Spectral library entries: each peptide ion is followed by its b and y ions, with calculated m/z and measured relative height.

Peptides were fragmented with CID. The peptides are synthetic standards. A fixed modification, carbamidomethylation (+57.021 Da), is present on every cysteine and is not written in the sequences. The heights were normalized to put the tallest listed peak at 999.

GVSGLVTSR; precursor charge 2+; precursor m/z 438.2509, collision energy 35
157.097 205 b2
175.119 49 y1
244.129 125 b3
262.151 213 y2
288.179 16 y5^2
301.151 55 b4
360.206 534 y7^2
363.199 603 y3
409.740 18 y8^2
414.235 759 b5
462.267 999 y4
513.303 377 b6
575.351 161 y5
614.351 149 b7
632.373 263 y6
701.383 44 b8
719.405 984 y7

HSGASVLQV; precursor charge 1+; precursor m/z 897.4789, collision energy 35
282.120 22 b3
353.157 85 b4
359.229 39 y3
440.189 61 b5
458.297 14 y4
539.257 351 b6
545.329 18 y5
616.366 75 y6
652.341 683 b7
673.388 117 y7
760.420 75 y8
780.400 999 b8

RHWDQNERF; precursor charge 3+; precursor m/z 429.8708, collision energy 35
147.587 35 b2^2
166.086 38 y1
226.119 24 y3^2
240.627 146 b3^2
283.140 10 y4^2
294.167 425 b2
298.140 999 b4^2
322.187 110 y2
347.169 24 y5^2
362.170 244 b5^2
404.683 66 y6^2
451.230 185 y3
480.247 167 b3
483.712 36 b7^2
497.723 171 y7^2
561.763 35 b8^2
565.273 380 y4
566.252 114 y8^2
595.274 171 b4
693.331 278 y5
723.332 30 b5
808.358 105 y6
837.375 2 b6
966.418 1 b7
994.438 12 y7

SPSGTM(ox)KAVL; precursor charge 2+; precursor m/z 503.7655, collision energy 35
185.092 39 b2
231.170 72 y2
272.124 12 b3
289.173 1 y5^2
302.207 4 y3
329.146 8 b4
339.696 4 y6^2
353.165 19 b7^2
368.207 5 y7^2
388.684 327 b8^2
411.723 66 y8^2
430.193 115 b5
430.302 115 y4
438.218 999 b9^2
460.250 52 y9^2
577.229 33 b6
577.338 33 y5
678.385 18 y6
705.324 47 b7
735.407 55 y7
776.361 258 b8
822.439 67 y8
875.429 278 b9
919.492 1 y9

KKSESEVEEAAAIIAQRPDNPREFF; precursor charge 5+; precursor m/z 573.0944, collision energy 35
166.086 6 y1
187.439 3 b5^3
230.454 1 b6^3
237.140 2 b4^2
257.197 2 b2
263.476 3 b7^3
299.653 2 y4^2
306.491 2 b8^3
313.155 4 y2
344.229 1 b3
345.177 3 b6^2
348.179 5 y5^2
349.505 2 b9^3
373.184 8 b10^3
393.196 3 y9^3
394.711 5 b7^2
396.863 18 b11^3
405.201 2 y6^2
420.542 61 b12^3
435.883 5 y10^3
442.197 6 y3
462.714 9 y7^2
473.272 8 b4
511.241 7 y8^2
523.754 27 b9^2
559.272 88 b10^2
560.304 87 b5
562.297 17 b16^3
582.309 6 y15^3
589.291 23 y9^2
594.791 132 b11^2
598.298 5 y4
614.330 7 b17^3
630.309 550 b12^2
646.681 13 b18^3
653.320 220 y10^2
685.023 8 b19^3
686.851 551 b13^2
688.839 626 y11^2
689.346 756 b6
695.351 16 y5
723.038 8 b20^3
743.393 201 b14^2
745.381 999 y12^2
755.389 6 b21^3
778.912 14 b15^2
788.415 9 b7
797.064 5 y21^3
801.923 160 y13^2
807.422 2 b22^3
809.394 13 y6
837.442 53 y14^2
850.437 2 b23^3
872.960 9 y15^2
899.459 2 b24^3
908.479 1 y16^2
911.787 1 y24^3
917.457 3 b8
920.992 1 b17^2
924.421 2 y7
969.518 1 b18^2
1021.474 3 y8
1037.521 1 y18^2
1046.500 1 b9
1084.053 1 b20^2
1117.537 1 b10
1132.579 1 b21^2
1188.574 1 b11
1259.611 1 b12
1259.614 1 y22^2
1303.130 1 y23^2
1556.817 1 b15

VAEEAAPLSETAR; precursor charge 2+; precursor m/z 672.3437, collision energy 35
246.156 8 y2
300.155 20 b3
338.685 2 y6^2
347.204 22 y3
387.211 12 y7^2
422.730 2 y8^2
429.198 46 b4
458.248 2 y9^2
476.246 35 y4
500.235 125 b5
522.770 9 y10^2
563.278 56 y5
571.272 461 b6
587.291 92 y11^2
622.810 28 y12^2
676.362 4 y6
773.415 999 y7
781.409 41 b8
844.452 335 y8
868.441 25 b9
915.489 117 y9
997.484 22 b10
1044.532 52 y10
1098.531 9 b11
1169.568 12 b12
1173.575 11 y11
1244.612 1 y12